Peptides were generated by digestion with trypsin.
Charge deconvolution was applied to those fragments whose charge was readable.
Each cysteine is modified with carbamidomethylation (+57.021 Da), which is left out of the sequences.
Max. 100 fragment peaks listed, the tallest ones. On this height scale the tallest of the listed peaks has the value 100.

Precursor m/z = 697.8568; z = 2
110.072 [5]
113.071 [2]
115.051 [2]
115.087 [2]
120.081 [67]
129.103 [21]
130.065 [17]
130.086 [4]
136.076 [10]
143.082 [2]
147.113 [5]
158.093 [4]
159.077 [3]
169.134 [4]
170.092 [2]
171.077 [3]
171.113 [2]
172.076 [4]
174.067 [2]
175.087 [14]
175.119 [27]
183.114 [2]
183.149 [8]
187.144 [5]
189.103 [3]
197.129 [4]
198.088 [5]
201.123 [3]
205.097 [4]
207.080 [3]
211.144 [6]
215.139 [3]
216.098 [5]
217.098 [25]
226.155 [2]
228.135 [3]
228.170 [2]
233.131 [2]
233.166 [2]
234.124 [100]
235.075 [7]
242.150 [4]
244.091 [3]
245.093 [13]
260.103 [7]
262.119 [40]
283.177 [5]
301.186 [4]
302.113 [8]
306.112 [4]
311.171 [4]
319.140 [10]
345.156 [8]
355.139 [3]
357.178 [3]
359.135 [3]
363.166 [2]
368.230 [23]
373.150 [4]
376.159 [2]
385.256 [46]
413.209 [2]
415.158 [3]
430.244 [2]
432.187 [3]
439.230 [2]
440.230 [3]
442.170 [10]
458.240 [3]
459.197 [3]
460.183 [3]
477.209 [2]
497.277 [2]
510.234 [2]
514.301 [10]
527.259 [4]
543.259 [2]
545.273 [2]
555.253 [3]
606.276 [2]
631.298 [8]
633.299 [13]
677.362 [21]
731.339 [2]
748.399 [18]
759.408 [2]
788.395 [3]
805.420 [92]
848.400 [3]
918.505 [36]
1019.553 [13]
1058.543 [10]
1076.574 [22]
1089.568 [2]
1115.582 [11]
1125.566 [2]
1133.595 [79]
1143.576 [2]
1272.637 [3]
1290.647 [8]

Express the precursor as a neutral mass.
First m/z − 1.00728, then × 2: 1393.699 Da.

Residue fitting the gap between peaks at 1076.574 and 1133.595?
The gap equals 57.021 and corresponds to glycine (G), which has a residue mass of 57.021.

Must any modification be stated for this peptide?
The answer is no.

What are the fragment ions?
mz,ion
175.119,y1 +R
385.256,y3 +PI
514.301,y4 +E
677.362,y5 +Y
748.399,y6 +A
805.420,y7 +G
918.505,y8 +L
1019.553,y9 +T
1076.574,y10 +G
1133.595,y11 +G
262.119,b2 +NF
319.140,b3 +G
376.159,b4 +G
477.209,b5 +T
158.093,y1-NH3
368.230,y3-NH3
497.277,y4-NH3
788.395,y7-NH3
1115.582,y11-H2O
245.093,b2-NH3
302.113,b3-NH3
359.135,b4-NH3
459.197,b5-H2O
460.183,b5-NH3
234.124,a2
115.051,int. GG
159.077,int. GT
171.113,int. LG
183.149,int. PI-CO
187.144,int. TL-CO
197.129,int. TL-H2O
198.088,int. GGT-H2O
205.097,int. FG
211.144,int. PI
215.139,int. TL
216.098,int. GGT
242.150,int. LGA
363.166,int. FGGT
120.081,F immonium
136.076,Y immonium

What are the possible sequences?
NFGGTLGAYEPIR, very strong

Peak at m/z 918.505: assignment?
The ion y8 accounts for m/z 918.505: the last 8 residues (LGAYEPIR), charge 1+.

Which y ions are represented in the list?
y1, y3, y4, y5, y6, y7, y8, y9, y10 and y11.

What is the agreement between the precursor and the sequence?
The expected m/z is 697.8568, making the error 0.0 ppm.

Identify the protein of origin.
RalBP1-associated Eps domain-containing protein 1 (LOC118272243, A0A9R0D8J5, Spodoptera frugiperda), residues 136 to 148 (not unique: other genes encoding it, 2).